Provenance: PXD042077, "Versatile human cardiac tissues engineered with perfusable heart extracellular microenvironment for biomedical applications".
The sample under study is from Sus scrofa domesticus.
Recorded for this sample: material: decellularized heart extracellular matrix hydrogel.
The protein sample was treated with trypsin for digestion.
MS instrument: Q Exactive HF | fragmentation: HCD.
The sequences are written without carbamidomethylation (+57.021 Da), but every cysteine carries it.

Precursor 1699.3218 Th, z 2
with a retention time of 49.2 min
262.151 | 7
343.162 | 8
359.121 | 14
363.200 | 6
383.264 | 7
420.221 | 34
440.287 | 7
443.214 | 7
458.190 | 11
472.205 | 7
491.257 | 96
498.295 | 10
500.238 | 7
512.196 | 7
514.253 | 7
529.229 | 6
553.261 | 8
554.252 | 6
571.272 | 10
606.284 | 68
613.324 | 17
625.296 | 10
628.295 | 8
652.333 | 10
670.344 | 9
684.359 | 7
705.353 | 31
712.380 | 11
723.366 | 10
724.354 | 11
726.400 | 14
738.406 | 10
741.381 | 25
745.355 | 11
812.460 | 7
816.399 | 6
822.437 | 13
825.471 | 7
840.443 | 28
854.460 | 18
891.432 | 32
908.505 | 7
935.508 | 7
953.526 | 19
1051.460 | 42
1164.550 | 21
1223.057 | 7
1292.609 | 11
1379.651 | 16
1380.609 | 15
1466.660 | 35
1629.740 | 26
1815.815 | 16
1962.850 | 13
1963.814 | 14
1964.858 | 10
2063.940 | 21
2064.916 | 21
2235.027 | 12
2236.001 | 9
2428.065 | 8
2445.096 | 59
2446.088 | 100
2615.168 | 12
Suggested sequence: VLVQDDLGLPNGLTFDAYSSQLCWVDAGTSR
Conf.: 99%
Formula: C149H229N39O50S; Intensity explained: 70%; Bond coverage: 21 of 30; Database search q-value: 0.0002; Observed mass: 3396.629 Da; Residues the ladder does not order: V1-Q4, P10-L13, D16-A17, S30-R31
Peak labels: {"262.15": "y2", "343.16": "int VQD", "359.12": "int QDD", "363.20": "y3", "420.22": "y4", "440.29": "b4", "458.19": "int VQDD", "472.21": "int QDDL", "491.26": "y5", "606.28": "y6", "652.33": "b6-H2O", "670.34": "b6", "705.35": "y7", "822.44": "b8-H2O", "840.44": "b8", "891.43": "y8", "935.51": "b9-H2O", "953.53": "b9", "1051.46": "y9", "1164.55": "y10", "1223.06": "y22^2", "1292.61": "y11", "1379.65": "y12", "1466.66": "y13", "1629.74": "y14", "1815.82": "y16", "1962.85": "y17", "2063.94": "y18", "2428.07": "y22-NH3", "2445.10": "y22", "2446.09": "y22+i", "2615.17": "y24"}